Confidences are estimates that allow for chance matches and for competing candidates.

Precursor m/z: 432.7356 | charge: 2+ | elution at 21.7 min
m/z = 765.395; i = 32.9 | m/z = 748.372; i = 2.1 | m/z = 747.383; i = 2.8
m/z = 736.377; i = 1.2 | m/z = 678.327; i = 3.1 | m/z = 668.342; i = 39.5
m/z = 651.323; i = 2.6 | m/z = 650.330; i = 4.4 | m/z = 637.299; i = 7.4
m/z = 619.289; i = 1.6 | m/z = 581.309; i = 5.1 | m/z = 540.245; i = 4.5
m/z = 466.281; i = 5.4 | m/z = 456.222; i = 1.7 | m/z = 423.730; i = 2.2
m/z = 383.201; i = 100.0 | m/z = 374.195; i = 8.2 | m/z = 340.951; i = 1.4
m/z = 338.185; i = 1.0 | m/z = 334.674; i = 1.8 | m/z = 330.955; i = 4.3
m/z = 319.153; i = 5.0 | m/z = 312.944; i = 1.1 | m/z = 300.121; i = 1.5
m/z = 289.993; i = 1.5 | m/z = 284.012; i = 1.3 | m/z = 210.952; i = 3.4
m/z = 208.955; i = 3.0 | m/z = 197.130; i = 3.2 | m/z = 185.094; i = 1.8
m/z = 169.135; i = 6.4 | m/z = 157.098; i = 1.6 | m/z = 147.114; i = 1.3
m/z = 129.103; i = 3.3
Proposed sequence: VPSDRYK, probability 0.99
PTMs: none
Theoretical neutral mass: 863.4501 Da
Mass error: +7.5 ppm
Bond coverage: 5 of 6
From protein: Protein disulfide-isomerase A4 (PDIA4, P13667)
Species: Homo sapiens
Matched peaks:
147.114: y1
466.281: y3
581.309: y4
668.342: y5
334.674: y5^2
765.395: y6
383.201: y6^2
197.130: b2
129.103: y1-H2O
650.330: y5-H2O
747.383: y6-H2O
748.372: y6-NH3
374.195: y6-H2O^2
169.135: a2
423.730: precursor-H2O^2
157.098: int PS-CO
185.094: int PS
300.121: int PSD
456.222: int PSDR
619.289: int PSDRY

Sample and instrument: Taxonomy: Homo sapiens. Note that fragmentation was by HCD.